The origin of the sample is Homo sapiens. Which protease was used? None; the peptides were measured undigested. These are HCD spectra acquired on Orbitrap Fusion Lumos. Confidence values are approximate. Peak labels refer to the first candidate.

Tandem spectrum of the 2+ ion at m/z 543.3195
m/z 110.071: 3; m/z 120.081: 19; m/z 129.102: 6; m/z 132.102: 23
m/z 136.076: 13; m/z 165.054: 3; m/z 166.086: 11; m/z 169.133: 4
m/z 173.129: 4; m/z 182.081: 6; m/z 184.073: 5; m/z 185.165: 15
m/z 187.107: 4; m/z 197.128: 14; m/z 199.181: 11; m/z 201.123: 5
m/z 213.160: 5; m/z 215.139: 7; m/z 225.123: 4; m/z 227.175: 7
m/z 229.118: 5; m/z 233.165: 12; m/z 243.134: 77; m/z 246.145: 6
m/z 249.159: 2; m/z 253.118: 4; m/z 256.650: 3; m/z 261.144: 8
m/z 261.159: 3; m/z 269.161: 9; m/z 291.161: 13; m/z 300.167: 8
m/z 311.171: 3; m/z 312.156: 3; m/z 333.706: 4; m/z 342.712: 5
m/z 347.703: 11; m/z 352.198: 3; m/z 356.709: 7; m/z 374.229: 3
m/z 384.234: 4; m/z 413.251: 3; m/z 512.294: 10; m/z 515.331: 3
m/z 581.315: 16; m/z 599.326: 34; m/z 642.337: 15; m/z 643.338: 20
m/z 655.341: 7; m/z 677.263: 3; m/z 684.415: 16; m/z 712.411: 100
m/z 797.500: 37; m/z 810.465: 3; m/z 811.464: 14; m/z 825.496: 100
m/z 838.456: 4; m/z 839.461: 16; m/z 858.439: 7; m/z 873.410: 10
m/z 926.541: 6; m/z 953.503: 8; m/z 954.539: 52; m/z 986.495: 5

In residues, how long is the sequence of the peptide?
Peptide length = 9 residues.

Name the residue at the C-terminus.
Leucine or isoleucine, written L/I.

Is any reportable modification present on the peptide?
No reportable modification.

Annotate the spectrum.
| m/z | ion |
|---|---|
| 712.411 | b6 |
| 825.496 | b7 |
| 243.134 | y2-H2O |
| 954.539 | b8 |
| 797.500 | a7 |
| 599.326 | b5 |
| 132.102 | y1 |
| 581.315 | b5-H2O |
| 684.415 | a6 |
| 291.161 | b5-H2O++ |
| 347.703 | b6-H2O++ |
| 199.181 | int(LL-CO) |
| 512.294 | b4 |
| 300.167 | b5++ |
| 261.144 | y2 |
| 227.175 | int(LL) |
| 356.709 | b6++ |
| 926.541 | a8 |
| 201.123 | int(SL) |
| 384.234 | b3 |
| 173.129 | int(SL-CO) |
| 374.229 | y3 |
| 256.650 | b4++ |
| 413.251 | b7++ |

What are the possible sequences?
RQVQSLLEL [99%]

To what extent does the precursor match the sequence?
Theoretical m/z = 543.3193, thus error = +0.4 ppm.

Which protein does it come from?
1-phosphatidylinositol 4,5-bisphosphate phosphodiesterase beta-3 (PLCB3, Q01970), residues 1037 to 1045.

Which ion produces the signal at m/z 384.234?
The peak at m/z 384.234 is assigned to b3, which represents the first 3 residues (RQV), charge 1+.

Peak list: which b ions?
b3, b4, b5, b6, b7 and b8.